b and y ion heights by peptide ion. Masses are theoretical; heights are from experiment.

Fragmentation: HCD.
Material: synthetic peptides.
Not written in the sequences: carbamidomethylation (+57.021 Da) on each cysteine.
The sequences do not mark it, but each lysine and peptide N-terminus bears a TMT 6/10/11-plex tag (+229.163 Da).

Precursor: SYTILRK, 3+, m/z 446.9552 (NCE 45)
807.481 (11) "b5", 694.397 (24) "b4", 645.461 (2) "y3", 581.313 (100) "b3", 511.832 (4) "y6^2", 480.266 (81) "b2"
430.300 (4) "y5^2", 379.776 (2) "y4^2", 376.276 (67) "y1", 323.234 (2) "y3^2", 317.202 (63) "b1", 266.692 (2) "y2^2"

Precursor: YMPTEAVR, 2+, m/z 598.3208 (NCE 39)
1021.523 (6) "b7", 922.454 (15) "b6", 851.417 (22) "b5", 803.408 (13) "y7", 722.374 (8) "b4", 672.367 (21) "y6"
621.327 (1) "b3", 575.315 (2) "y5", 524.274 (44) "b2", 474.267 (3) "y4", 393.234 (56) "b1", 345.224 (40) "y3"
336.687 (1) "y6^2", 274.187 (6) "y2", 175.119 (100) "y1"

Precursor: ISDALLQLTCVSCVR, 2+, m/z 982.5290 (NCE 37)
1789.939 (5) "b14", 1621.804 (28) "y14", 1534.772 (7) "y13", 1443.808 (3) "b11", 1419.745 (44) "y12", 1348.708 (12) "y11"
1344.740 (2) "b10", 1235.624 (23) "y10", 1184.709 (6) "b9", 1122.539 (25) "y9", 1083.661 (9) "b8", 994.481 (18) "y8"
970.577 (27) "b7", 881.397 (18) "y7", 842.518 (31) "b6", 780.349 (8) "y6", 729.434 (55) "b5", 620.318 (6) "y5"
616.350 (32) "b4", 545.313 (78) "b3", 521.250 (9) "y4", 434.218 (4) "y3", 430.286 (10) "b2", 343.254 (100) "b1"
274.187 (4) "y2", 175.119 (30) "y1"

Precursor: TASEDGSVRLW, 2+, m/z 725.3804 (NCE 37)
1119.543 (15) "y10", 1048.506 (10) "y9", 976.478 (8) "b8", 961.474 (3) "y8", 877.410 (27) "b7", 832.431 (11) "y7"
790.378 (13) "b6", 733.357 (55) "b5", 717.404 (100) "y6", 660.383 (2) "y5", 623.335 (8) "b10^2", 618.330 (17) "b4"
573.351 (4) "y4", 566.793 (49) "b9^2", 489.287 (11) "b3", 474.282 (5) "y3", 402.255 (17) "b2", 331.218 (25) "b1"
318.181 (10) "y2", 205.097 (12) "y1"

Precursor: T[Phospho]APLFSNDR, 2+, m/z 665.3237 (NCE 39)
1040.502 (3) "b7", 919.463 (30) "y8", 848.426 (58) "y7", 839.427 (2) "b5", 751.373 (9) "y6", 692.358 (9) "b4"
638.289 (18) "y5", 491.221 (13) "y4", 482.221 (7) "b2", 424.717 (6) "y7^2", 411.184 (20) "b1", 404.189 (4) "y3"
290.146 (7) "y2", 175.119 (100) "y1"

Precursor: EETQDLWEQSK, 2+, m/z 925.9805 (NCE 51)
945.473 (3) "b6", 832.389 (68) "b5", 720.409 (2) "y4", 717.362 (13) "b4", 591.366 (5) "y3", 589.303 (23) "b3"
488.255 (70) "b2", 463.308 (16) "y2", 376.276 (19) "y1", 359.213 (100) "b1"

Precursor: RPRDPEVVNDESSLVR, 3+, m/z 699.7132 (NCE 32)
1458.707 (3) "y13", 1343.680 (70) "y12", 1117.585 (8) "y10", 1018.516 (8) "y9", 962.010 (18) "b15^2", 919.448 (10) "y8"
912.476 (13) "b14^2", 856.434 (23) "y15^2", 855.934 (8) "b13^2", 812.418 (3) "b12^2", 805.405 (5) "y7", 768.902 (6) "b11^2"
754.452 (7) "b4", 704.381 (38) "b10^2", 690.378 (32) "y6", 672.344 (5) "y12^2", 646.867 (5) "b9^2", 589.846 (4) "b8^2"
561.336 (10) "y5", 559.296 (2) "y10^2", 540.312 (5) "b7^2", 490.777 (17) "b6^2", 474.303 (2) "y4", 426.256 (1) "b5^2"
387.271 (2) "y3", 386.271 (9) "b1", 377.730 (100) "b4^2", 320.216 (14) "b3^2", 274.187 (2) "y2", 175.119 (28) "y1"

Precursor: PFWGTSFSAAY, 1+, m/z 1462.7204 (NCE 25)
1281.646 (100) "b10", 1210.609 (71) "b9", 1139.572 (49) "b8", 1052.540 (47) "b7", 989.436 (6) "y9", 905.472 (40) "b6"
818.440 (44) "b5", 717.392 (29) "b4", 660.371 (67) "b3", 474.291 (38) "b2"

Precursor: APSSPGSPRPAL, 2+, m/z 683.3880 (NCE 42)
1066.584 (4) "b9", 1065.569 (100) "y11", 968.516 (14) "y10", 881.484 (12) "y9", 813.430 (25) "b7", 794.452 (29) "y8"
726.398 (13) "b6", 697.399 (5) "y7", 640.378 (4) "y6", 617.841 (4) "b11^2", 582.322 (3) "b10^2", 572.324 (33) "b4"
553.346 (20) "y5", 533.796 (25) "b9^2", 533.288 (3) "y11^2", 485.292 (12) "b3", 456.293 (2) "y4", 398.260 (3) "b2"
397.730 (3) "y8^2", 301.207 (98) "b1", 300.192 (39) "y3", 203.139 (4) "y2", 132.102 (1) "y1"

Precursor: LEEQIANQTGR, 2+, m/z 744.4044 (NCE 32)
1313.690 (28) "b10", 1256.668 (6) "b9", 1155.621 (17) "b8", 1145.555 (72) "y10", 1027.562 (33) "b7", 1016.512 (56) "y9"
913.519 (56) "b6", 887.469 (44) "y8", 842.482 (67) "b5", 759.411 (28) "y7", 729.398 (100) "b4", 646.327 (44) "y6"
601.339 (50) "b3", 575.290 (17) "y5", 472.297 (67) "b2", 461.247 (11) "y4", 343.254 (67) "b1", 333.188 (11) "y3"
232.140 (11) "y2", 175.119 (33) "y1"

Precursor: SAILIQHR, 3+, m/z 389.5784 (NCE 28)
727.492 (6) "b5", 666.405 (14) "y5", 614.407 (61) "b4", 553.320 (46) "y4", 501.323 (100) "b3", 440.236 (64) "y3"
390.248 (24) "y6^2", 388.239 (59) "b2", 333.706 (4) "y5^2", 317.202 (4) "b1", 312.178 (25) "y2", 277.164 (8) "y4^2"
220.622 (3) "y3^2", 175.119 (18) "y1", 156.593 (2) "y2^2"

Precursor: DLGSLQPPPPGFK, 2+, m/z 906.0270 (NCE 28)
1096.635 (2) "y8", 1037.583 (1) "b8", 968.577 (73) "y7", 940.530 (7) "b7", 871.524 (22) "y6", 843.477 (100) "b6"
774.471 (25) "y5", 715.419 (17) "b5", 677.418 (7) "y4", 602.335 (8) "b4", 580.366 (2) "y3", 523.344 (2) "y2"
515.303 (3) "b3", 484.792 (12) "y7^2", 458.281 (5) "b2", 436.266 (3) "y6^2", 376.276 (6) "y1", 345.197 (6) "b1"